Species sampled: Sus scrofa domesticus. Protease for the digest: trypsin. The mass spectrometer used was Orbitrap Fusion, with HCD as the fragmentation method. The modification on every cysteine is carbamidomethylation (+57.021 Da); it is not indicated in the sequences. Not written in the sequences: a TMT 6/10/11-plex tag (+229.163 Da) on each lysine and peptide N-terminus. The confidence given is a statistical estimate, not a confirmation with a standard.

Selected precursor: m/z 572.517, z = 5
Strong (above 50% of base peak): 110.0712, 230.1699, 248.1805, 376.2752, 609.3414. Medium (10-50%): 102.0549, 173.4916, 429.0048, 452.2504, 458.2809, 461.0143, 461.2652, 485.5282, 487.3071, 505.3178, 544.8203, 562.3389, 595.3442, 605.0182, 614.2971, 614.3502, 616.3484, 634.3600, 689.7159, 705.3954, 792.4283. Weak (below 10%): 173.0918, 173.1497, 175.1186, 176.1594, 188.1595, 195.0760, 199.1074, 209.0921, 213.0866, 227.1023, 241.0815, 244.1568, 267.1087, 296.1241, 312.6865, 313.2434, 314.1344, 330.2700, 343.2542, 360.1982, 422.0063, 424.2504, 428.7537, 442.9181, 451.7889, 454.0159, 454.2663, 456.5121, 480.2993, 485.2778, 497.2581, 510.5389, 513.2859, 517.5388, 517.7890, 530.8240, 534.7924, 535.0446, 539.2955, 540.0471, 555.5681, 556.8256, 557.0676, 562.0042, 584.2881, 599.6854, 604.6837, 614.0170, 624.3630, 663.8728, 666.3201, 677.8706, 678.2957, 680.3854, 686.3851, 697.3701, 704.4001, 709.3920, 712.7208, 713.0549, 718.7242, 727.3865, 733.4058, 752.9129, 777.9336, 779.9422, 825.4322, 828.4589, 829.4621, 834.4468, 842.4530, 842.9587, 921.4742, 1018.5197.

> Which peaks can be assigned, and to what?
102.05	Imm-E
110.07	Imm-H
199.11	internal EP-CO
209.09	internal EP-H2O
227.10	internal EP
230.17	tag ion
244.16	y2-H2O^2
267.11	internal EH
296.12	internal PES-H2O
314.13	internal PES
343.25	b1
376.28	y1
451.79	b4^2
452.25	b8^3
458.28	b2
480.30	b5^2
487.31	y2-H2O
505.32	y2
544.82	b6^2
609.34	b7^2
614.35	b10^3
616.35	y3-H2O
624.36	internal EHK
634.36	y3
677.87	b8^2
689.72	b12^3
705.40	y4
718.72	b13^3
752.91	y9^2
792.43	y5
921.47	y6
1018.52	y7

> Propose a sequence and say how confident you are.
#1 IN(deam)SKGEEHKEPESAEEK (prob. 0.99)

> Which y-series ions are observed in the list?
y1, y2, y3, y4, y5, y6, y7 and y9.

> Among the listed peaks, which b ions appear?
b1, b2, b4, b5, b6, b7, b8, b10, b12 and b13.

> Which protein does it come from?
Titin (A0A8D0P1X1), residues 3665 to 3681 (shared; other genes: 17).